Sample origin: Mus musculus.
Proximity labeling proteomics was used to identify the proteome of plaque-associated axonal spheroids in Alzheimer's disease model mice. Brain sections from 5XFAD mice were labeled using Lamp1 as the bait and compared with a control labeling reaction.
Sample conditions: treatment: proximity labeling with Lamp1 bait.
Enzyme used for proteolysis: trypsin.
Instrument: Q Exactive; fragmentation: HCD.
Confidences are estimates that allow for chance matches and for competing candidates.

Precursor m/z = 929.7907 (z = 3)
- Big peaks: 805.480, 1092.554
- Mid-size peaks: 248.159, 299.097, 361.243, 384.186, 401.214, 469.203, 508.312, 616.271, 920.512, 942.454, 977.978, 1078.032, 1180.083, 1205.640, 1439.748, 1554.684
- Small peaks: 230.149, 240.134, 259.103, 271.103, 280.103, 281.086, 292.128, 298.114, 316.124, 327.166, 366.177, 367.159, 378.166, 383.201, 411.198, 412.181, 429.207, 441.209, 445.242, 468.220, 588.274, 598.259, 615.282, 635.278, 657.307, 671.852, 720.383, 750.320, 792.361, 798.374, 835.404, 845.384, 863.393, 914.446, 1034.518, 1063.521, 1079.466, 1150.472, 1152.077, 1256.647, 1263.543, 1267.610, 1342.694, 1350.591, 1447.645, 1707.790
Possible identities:
#1 GNSGLGFSIAGGTDNPHIGDDPSIFITK | 99%
Modified residues: none
Chemical formula: C122H187N33O42
Matched intensity: 67%
Backbone bonds with an ion: 16 of 27
Precursor neutral mass: 2786.350 Da
Assigned peaks: y2 248.159 | y3 361.243 | y4 508.312 | y7 805.480 | y8 920.512 | y10 1092.554 | y11 1205.640 | y12 1342.694 | y12 2+ 671.852 | y13 1439.748 | y13 2+ 720.383 | y18 2+ 942.454 | y19 2+ 977.978 | y20 2+ 1034.518 | y21 2+ 1078.032 | y23 2+ 1180.083 | b3 259.103 | b4 316.124 | b5 429.207 | y2-H2O 230.149 | b4-H2O 298.114 | b4-NH3 299.097 | b5-H2O 411.198 | b5-NH3 412.181 | b6-H2O 468.220 | b6-NH3 469.203 | b7-H2O 615.282 | b7-NH3 616.271 | a5 401.214 | GFS internal 292.128 | PSIF internal 445.242 | PHIGDD internal 635.278